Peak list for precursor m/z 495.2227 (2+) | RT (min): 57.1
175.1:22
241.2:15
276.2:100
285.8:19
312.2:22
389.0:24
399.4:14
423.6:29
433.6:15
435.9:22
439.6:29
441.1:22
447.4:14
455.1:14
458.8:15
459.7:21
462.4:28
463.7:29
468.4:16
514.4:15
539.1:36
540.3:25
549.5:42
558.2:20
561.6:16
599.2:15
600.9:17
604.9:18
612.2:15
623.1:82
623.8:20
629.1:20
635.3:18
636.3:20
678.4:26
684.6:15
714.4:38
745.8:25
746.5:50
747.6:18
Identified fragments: y2 (276.2), y4 (549.5), b6 (714.4), y5 (678.4), y1 (175.1), b4 (441.1), b3 (312.2)
Peptide matches:
* (-17.03)-QAEEC(+57.02)ITR (confidence 0.99)
Calculated mass: 988.4284 Da; Explained intensity: 27%; Bonds covered: 4 of 7; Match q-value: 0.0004; From protein: Glutathione S-transferase LANCL1 (LANCL1, F1MVX2); Position in protein: 129-136; Organism: Bos taurus; Neutral mass: 988.431 Da; Stretches of unproven order: Q1-E3, C5-I6

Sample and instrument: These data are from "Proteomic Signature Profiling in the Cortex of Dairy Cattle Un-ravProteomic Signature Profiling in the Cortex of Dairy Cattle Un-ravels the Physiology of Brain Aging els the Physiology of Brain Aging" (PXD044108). Source organism: Bos taurus. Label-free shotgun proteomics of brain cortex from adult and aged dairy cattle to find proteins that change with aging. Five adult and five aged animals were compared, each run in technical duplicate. Conditions of this sample: material: brain cortex; health: healthy; treatment: aged (16-24 years). Digested with trypsin. The spectra come from LTQ Orbitrap, and fragmentation was by CID. Low-resolution MS/MS; allow 0.5 m/z on fragment masses.